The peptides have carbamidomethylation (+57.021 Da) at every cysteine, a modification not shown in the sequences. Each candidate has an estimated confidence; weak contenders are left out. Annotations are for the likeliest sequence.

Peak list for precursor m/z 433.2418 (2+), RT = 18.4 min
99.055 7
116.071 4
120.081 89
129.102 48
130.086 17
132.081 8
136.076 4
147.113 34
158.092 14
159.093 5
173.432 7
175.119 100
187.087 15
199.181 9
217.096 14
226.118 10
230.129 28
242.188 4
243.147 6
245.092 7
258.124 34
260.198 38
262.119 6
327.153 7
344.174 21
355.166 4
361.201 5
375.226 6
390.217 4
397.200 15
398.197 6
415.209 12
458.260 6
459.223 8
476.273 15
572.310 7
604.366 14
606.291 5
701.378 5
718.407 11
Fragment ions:
y1 147.113
y2 260.198
y3 375.226
y4 476.273
y5 604.366
y6 718.407
b2 262.119
b3 390.217
b5 606.291
y1-H2O 129.102
y1-NH3 130.086
y2-H2O 242.188
y4-H2O 458.260
y4-NH3(2+) 230.129
y6-NH3 701.378
b2-NH3 245.092
int NK 243.147
int NKTD 459.223
imm F 120.081
Proposed sequence: FNKTDLK
Match probability: 99%
Other contenders: none
Mods: none | Monoisotopic mass: 864.4705 Da | Share of listed intensity explained: 53% | Protein: Acetyl-CoA C-acetyltransferase (atoB, D5RE94) | Taxon: Fusobacterium nucleatum | Observed mass: 864.469 Da | Cleavage: one end was not made by the enzyme | Order not shown by the fragments: none

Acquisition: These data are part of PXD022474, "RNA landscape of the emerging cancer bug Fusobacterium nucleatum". The biological material was derived from Fusobacterium nucleatum subsp. nucleatum ATCC 23726. The sample: strain: ATCC 23726. Protease used: trypsin. Run on Orbitrap Fusion, fragmented with HCD.